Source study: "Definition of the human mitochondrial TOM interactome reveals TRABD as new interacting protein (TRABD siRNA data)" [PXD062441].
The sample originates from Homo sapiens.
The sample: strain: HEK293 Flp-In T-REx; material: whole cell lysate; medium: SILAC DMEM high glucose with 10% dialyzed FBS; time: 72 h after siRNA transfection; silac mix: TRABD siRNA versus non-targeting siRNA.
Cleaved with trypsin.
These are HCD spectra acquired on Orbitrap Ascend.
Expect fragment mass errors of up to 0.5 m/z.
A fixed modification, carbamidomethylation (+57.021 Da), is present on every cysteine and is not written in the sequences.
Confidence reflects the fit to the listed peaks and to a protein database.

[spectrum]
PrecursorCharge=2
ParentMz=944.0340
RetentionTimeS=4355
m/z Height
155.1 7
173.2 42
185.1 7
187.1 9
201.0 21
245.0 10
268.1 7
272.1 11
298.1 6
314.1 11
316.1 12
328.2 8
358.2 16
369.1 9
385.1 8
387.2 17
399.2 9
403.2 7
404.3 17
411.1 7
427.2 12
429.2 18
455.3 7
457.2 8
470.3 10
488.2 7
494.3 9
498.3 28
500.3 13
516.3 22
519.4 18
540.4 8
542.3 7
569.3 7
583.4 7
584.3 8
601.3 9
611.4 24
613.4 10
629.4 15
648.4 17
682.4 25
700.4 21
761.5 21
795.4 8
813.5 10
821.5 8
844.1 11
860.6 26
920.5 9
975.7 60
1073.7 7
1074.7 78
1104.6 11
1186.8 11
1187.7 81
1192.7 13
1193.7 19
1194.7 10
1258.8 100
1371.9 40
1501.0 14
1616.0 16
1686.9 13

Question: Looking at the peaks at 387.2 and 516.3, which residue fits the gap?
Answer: The gap is 129.1, which matches glutamate (E), residue mass 129.0.

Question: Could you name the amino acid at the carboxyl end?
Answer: Lysine (K).

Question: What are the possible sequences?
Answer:
1. SLADELALVDVLEDK[+8.0142]LK[+8.0142] 99%

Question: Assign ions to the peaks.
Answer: y(1)+ = 155.1, a(2)+ = 173.2, b(2)+ = 201.0, y(2)+ = 268.1, b(3)+ = 272.1, b(4)-H2O+ = 369.1, b(4)+ = 387.2, y(3)+ = 404.3, b(5)-H2O+ = 498.3, b(5)+ = 516.3, y(4)+ = 519.4, a(6)+ = 601.3, b(6)-H2O+ = 611.4, b(6)+ = 629.4, y(5)+ = 648.4, b(7)-H2O+ = 682.4, b(7)+ = 700.4, y(6)+ = 761.5, b(8)-H2O+ = 795.4, b(8)+ = 813.5, y(15)++ = 844.1, y(7)+ = 860.6, y(8)+ = 975.7, y(9)+ = 1074.7, y(10)+ = 1187.7, y(11)+ = 1258.8, y(12)+ = 1371.9, y(13)+ = 1501.0, y(14)+ = 1616.0, y(15)+ = 1686.9

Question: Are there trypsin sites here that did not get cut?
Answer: None.